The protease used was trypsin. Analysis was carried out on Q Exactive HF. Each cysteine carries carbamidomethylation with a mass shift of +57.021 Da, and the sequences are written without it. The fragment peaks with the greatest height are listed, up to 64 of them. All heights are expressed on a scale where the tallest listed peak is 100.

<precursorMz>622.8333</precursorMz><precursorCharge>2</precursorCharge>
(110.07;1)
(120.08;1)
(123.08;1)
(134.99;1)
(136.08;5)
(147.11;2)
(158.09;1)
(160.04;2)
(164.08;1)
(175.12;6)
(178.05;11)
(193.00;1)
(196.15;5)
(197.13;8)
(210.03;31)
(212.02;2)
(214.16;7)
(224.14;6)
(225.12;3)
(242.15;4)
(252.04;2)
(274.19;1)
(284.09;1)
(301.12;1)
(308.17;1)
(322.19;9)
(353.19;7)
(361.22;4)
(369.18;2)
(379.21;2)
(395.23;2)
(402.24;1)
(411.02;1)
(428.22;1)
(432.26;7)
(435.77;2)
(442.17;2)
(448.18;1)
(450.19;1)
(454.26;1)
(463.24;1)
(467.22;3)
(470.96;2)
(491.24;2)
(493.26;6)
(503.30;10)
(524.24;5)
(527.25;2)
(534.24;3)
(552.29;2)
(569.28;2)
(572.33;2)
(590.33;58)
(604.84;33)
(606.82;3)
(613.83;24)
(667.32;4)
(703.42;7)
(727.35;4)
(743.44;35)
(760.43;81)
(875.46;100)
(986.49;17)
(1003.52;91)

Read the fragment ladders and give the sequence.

From precursor m/z 622.8333 and charge 2+, the neutral mass comes to 1243.652 Da.

Reading the y ions from the C-terminus, with water plus a proton (19.018) as the start:
y1 175.12: +156.10 = R
y2 274.19: +99.07 = V
y3 361.22: +87.03 = S
y4 432.26: +71.04 = A
y5 503.30: +71.04 = A
y6 590.33: +87.03 = S
y7 703.42: +113.09 = L/I
y8 760.43: +57.01 = G
y9 875.46: +115.03 = D
y10 1003.52: +128.06 = Q
From: last y ion; to: whole peptide (MH+); difference: 241.14 = maybe L/I + Q; order not shown

So far the sequence reads [gap 241.14]QDGLSAASVR, with masses in place of the unread parts. L is written for L/I.

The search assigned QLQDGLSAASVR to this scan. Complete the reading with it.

241.14 Da is QL, whose residues add up to 241.143.
Calculated mass 1243.652 Da; observed 1243.652 Da.

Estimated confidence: 0.99
Peaks accounted for: y1-NH3 at 158.09; y1 at 175.12; a2 at 214.16; b2-H2O at 224.14; b2-NH3 at 225.12; b2 at 242.15; y2 at 274.19; int(QDG) at 301.12; b3-NH3 at 353.19; y3 at 361.22; y4 at 432.26; b4-H2O at 467.22; y10-H2O 2+ at 493.26; y5 at 503.30; y6 at 590.33; prec-H2O 2+ at 613.83; y7 at 703.42; y8 at 760.43; y9 at 875.46; y10-NH3 at 986.49; y10 at 1003.52